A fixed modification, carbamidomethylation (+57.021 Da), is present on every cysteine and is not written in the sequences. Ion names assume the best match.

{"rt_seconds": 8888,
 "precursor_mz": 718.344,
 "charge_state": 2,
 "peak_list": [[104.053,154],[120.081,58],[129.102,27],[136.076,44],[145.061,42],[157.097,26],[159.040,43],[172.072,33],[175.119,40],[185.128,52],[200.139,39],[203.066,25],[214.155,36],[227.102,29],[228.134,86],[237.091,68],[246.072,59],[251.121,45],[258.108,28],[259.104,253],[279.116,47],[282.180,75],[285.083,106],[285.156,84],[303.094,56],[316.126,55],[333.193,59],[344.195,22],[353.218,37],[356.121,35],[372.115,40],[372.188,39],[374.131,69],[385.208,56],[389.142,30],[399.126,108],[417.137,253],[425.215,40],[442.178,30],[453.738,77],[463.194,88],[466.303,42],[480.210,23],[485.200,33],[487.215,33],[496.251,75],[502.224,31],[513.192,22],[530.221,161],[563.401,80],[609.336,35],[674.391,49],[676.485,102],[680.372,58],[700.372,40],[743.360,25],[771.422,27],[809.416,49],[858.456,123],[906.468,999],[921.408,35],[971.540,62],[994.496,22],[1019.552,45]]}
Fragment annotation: 175.119: y1 +R; 425.215: y3 +SY; 496.251: y4 +A; 609.336: y5 +I; 680.372: y6 +A; 809.416: y7 +E; 906.468: y8 +P; 453.738: y8++; 1019.552: y9 +I; 159.040: b1 +(carb)-D; 246.072: b2 +S; 303.094: b3 +G; 417.137: b4 +N; 530.221: b5 +I; 285.083: b3-H2O; 399.126: b4-H2O; 513.192: b5-NH3; 389.142: a4; 502.224: a5; 145.061: SG internal; 172.072: GN internal; 185.128: AI internal; 200.139: NI-CO internal; 227.102: PE internal; 228.134: NI internal; 259.104: SGN internal; 285.156: GNI internal; 372.188: SGNI internal; 385.208: EAIA internal; 136.076: Imm-Y
Matches: {"(carb)-DSGNIPEAIASYR": 0.99}
Mods: carbamylation on the N-terminus
Chemical formula: C60H94N18O23
Calculated monoisotopic mass: 1434.6739 Da
Share of listed intensity explained: 64%
Bonds covered: 11 of 12
From protein: UDP-N-acetylglucosamine--peptide N-acetylglucosaminyltransferase 110 kDa subunit (OGT, O15294)
Observed mass: 1434.673 Da
Order taken from the database: S11-Y12

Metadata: Origin (species): Homo sapiens. Experimental condition: material: cells; strain: 143B.TK- and its rho0 derivative (mixed); method: SILAC labelling, Q Exactive; silac mix: rho0 cells versus parental 143B.TK- cells. The enzyme used for digestion was trypsin. Peptides were fragmented with HCD.